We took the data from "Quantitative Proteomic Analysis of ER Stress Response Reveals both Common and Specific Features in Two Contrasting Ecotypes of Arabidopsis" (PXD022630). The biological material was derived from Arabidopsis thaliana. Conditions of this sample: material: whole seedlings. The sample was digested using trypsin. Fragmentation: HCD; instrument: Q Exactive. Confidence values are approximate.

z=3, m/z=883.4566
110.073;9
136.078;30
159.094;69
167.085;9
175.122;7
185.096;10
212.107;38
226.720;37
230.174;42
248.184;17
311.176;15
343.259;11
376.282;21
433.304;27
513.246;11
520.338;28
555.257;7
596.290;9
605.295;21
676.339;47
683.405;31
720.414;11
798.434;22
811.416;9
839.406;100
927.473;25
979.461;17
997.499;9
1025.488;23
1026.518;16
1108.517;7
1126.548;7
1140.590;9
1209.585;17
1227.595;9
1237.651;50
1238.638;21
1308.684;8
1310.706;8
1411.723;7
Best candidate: (+229.16)-QC(+57.02)SAYWTTLAPNVEDYSGK(+229.16), 0.99
Modified residues: a TMT 6/10/11-plex tag on the N-terminus, carbamidomethylation on C2 and a TMT 6/10/11-plex tag on K19
Chemical formula: C112[13C]8H180N26[15N]2O37S
Matched intensity: 80%
Bonds covered: 15 of 18
Residues the ladder does not order: Q1-S3, N12-V13
Assignments:
136.078  Y immonium
159.094  W immonium
212.107  internal-PN
230.174  cleaved tag
311.176  internal-PNV
376.282  y1
433.304  y2
520.338  y3
555.257  internal-PNVED
605.295  b3
676.339  b4
683.405  y4
798.434  y5
811.416  a5
839.406  b5
927.473  y6
997.499  a6
1025.488  b6
1108.517  b7-H2O
1126.548  b7
1140.590  y8
1209.585  b8-H2O
1227.595  b8
1237.651  y9
1238.638  y9 iso1
1308.684  y10
1411.723  b10